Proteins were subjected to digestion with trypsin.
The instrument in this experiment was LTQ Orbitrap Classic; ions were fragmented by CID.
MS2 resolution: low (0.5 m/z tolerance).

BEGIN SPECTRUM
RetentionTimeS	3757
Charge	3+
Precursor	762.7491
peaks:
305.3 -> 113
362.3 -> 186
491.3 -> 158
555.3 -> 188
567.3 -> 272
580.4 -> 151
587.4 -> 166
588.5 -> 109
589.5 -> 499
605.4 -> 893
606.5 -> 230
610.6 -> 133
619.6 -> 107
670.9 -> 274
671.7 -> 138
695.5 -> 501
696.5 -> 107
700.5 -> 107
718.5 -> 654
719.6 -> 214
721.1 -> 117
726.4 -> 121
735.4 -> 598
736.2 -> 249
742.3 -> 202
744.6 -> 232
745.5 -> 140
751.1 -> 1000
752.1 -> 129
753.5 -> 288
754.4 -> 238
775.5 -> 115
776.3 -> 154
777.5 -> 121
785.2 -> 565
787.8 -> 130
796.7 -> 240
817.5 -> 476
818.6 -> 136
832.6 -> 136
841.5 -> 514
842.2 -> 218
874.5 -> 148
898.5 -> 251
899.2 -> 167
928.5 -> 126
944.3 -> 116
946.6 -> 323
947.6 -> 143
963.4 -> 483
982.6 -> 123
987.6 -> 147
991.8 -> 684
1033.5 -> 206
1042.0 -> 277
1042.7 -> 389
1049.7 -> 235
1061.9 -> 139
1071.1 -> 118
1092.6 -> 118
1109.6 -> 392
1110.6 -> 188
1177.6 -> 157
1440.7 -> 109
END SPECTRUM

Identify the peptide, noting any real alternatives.
* KPGVVTLPSGLQYEVINEGTGK (confident)

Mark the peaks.
y6	605.4
b19 2+	991.8
y7	718.5
b14 2+	735.4
b15 2+	785.2
b16 2+	841.5
b7	695.5
b12 2+	589.5
b18 2+	963.4
y8	817.5
y10	1109.6
y9	946.6
b20 2+	1042.0
b13 2+	670.9
b17 2+	898.5
y15 2+	796.7
b11	1049.7
y6 M+1	606.5
y7 M+1	719.6
y10 2+	555.3
y10 M+1	1110.6
y4	362.3
y6-H2O	587.4
y5	491.3
b12	1177.6
b12-H2O 2+	580.4
y9 M+1	947.6
b21-H2O 2+	1061.9
y8 M+1	818.6
b16-H2O 2+	832.6
y11-H2O 2+	610.6
b19-H2O 2+	982.6
y10-NH3	1092.6
y3	305.3
b7 M+1	696.5
y11 2+	619.6